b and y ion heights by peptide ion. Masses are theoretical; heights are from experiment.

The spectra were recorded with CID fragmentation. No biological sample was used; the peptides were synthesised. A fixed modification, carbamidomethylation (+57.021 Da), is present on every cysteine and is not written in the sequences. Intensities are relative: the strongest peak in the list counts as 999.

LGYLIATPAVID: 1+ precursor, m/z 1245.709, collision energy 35
{417.234, 20} <y4>
{447.260, 20} <b4>
{514.287, 250} <y5>
{560.344, 50} <b5>
{615.335, 180} <y6>
{631.381, 50} <b6>
{686.372, 120} <y7>
{732.429, 330} <b7>
{799.456, 50} <y8>
{829.482, 30} <b8>
{900.519, 110} <b9>
{912.540, 50} <y9>
{999.587, 999} <b10>
{1075.603, 10} <y10>
{1112.671, 719} <b11>

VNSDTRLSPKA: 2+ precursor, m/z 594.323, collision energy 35
{214.119, 80} <b2>
{218.150, 20} <y2>
{301.151, 40} <b3>
{315.203, 320} <y3>
{337.167, 30} <b6 2+>
{386.737, 50} <y7 2+>
{402.235, 80} <y4>
{416.178, 110} <b4>
{437.225, 20} <b8 2+>
{444.251, 20} <y8 2+>
{487.767, 250} <y9 2+>
{517.225, 240} <b5>
{544.788, 320} <y10 2+>
{549.799, 320} <b10 2+>
{671.420, 40} <y6>
{673.326, 110} <b6>
{772.468, 290} <y7>
{786.410, 190} <b7>
{873.442, 999} <b8>
{887.495, 150} <y8>
{970.495, 20} <b9>
{974.527, 180} <y9>
{1088.569, 60} <y10>

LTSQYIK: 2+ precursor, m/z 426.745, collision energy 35
{147.113, 57} <y1>
{215.139, 284} <b2>
{260.197, 23} <y2>
{319.679, 11} <y5 2+>
{370.203, 11} <y6 2+>
{551.319, 23} <y4>
{593.293, 23} <b5>
{638.351, 999} <y5>
{706.377, 68} <b6>
{739.398, 182} <y6>

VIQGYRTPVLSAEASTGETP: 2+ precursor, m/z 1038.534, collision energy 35
{341.218, 10} <b3>
{504.230, 10} <y5>
{591.262, 20} <y6>
{662.299, 20} <y7>
{717.404, 40} <b6>
{743.407, 20} <b14 2+>
{786.923, 20} <b15 2+>
{791.342, 20} <y8>
{818.452, 110} <b7>
{837.446, 50} <b16 2+>
{862.379, 20} <y9>
{865.957, 20} <b17 2+>
{868.429, 20} <y17 2+>
{915.505, 50} <b8>
{930.479, 260} <b18 2+>
{932.458, 60} <y18 2+>
{949.411, 70} <y10>
{981.002, 999} <b19 2+>
{989.000, 20} <y19 2+>
{1014.573, 130} <b9>
{1062.495, 40} <y11>
{1127.657, 160} <b10>
{1214.689, 70} <b11>
{1258.616, 40} <y13>
{1285.726, 70} <b12>
{1359.664, 30} <y14>
{1414.769, 90} <b13>
{1485.806, 120} <b14>
{1515.765, 10} <y15>
{1572.838, 50} <b15>
{1673.886, 30} <b16>
{1735.850, 20} <y17>
{1859.950, 20} <b18>

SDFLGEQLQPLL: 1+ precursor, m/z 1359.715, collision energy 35
{470.297, 30} <y4>
{649.283, 40} <b6>
{777.341, 80} <b7>
{840.483, 10} <y7>
{890.425, 270} <b8>
{897.504, 20} <y8>
{1010.588, 20} <y9>
{1018.484, 999} <b9>
{1115.537, 20} <b10>
{1157.656, 40} <y10>
{1228.621, 250} <b11>

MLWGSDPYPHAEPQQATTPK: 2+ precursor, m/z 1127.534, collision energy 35
{345.213, 10} <y3>
{431.211, 20} <b3>
{446.261, 190} <y4>
{488.233, 50} <b4>
{517.298, 30} <y5>
{575.265, 20} <b5>
{604.307, 30} <y11 2+>
{628.282, 10} <b11 2+>
{645.357, 30} <y6>
{652.833, 210} <y12 2+>
{690.292, 170} <b6>
{734.365, 20} <y13 2+>
{773.415, 30} <y7>
{782.891, 529} <y14 2+>
{840.405, 30} <y15 2+>
{869.388, 10} <b15 2+>
{870.468, 549} <y8>
{883.921, 50} <y16 2+>
{904.907, 60} <b16 2+>
{912.432, 170} <y17 2+>
{950.408, 280} <b8>
{955.431, 50} <b17 2+>
{999.511, 230} <y9>
{1005.471, 390} <y18 2+>
{1047.460, 20} <b9>
{1054.481, 40} <b19 2+>
{1062.013, 50} <y19 2+>
{1070.548, 290} <y10>
{1184.519, 120} <b10>
{1207.607, 60} <y11>
{1255.556, 190} <b11>
{1304.659, 989} <y12>
{1384.599, 440} <b12>
{1467.723, 60} <y13>
{1481.652, 30} <b13>
{1564.775, 999} <y14>
{1609.710, 30} <b14>
{1679.802, 40} <y15>
{1737.769, 40} <b15>
{1766.834, 20} <y16>
{1808.806, 50} <b16>
{1823.856, 20} <y17>
{1909.854, 60} <b17>

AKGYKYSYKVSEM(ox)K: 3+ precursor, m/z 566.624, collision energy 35
{200.139, 60} <b2>
{294.148, 90} <y2>
{369.197, 20} <y6 2+>
{420.224, 10} <b4>
{450.728, 20} <y7 2+>
{494.244, 20} <y8 2+>
{510.223, 110} <y4>
{545.290, 999} <b9 2+>
{548.319, 50} <b5>
{575.776, 10} <y9 2+>
{594.824, 90} <b10 2+>
{609.291, 150} <y5>
{638.340, 20} <b11 2+>
{639.824, 40} <y10 2+>
{702.862, 240} <b12 2+>
{711.382, 10} <b6>
{721.355, 60} <y11 2+>
{737.386, 30} <y6>
{749.866, 619} <y12 2+>
{776.379, 80} <b13 2+>
{798.414, 10} <b7>
{900.450, 10} <y7>
{961.478, 40} <b8>
{987.482, 20} <y8>
{1150.545, 30} <y9>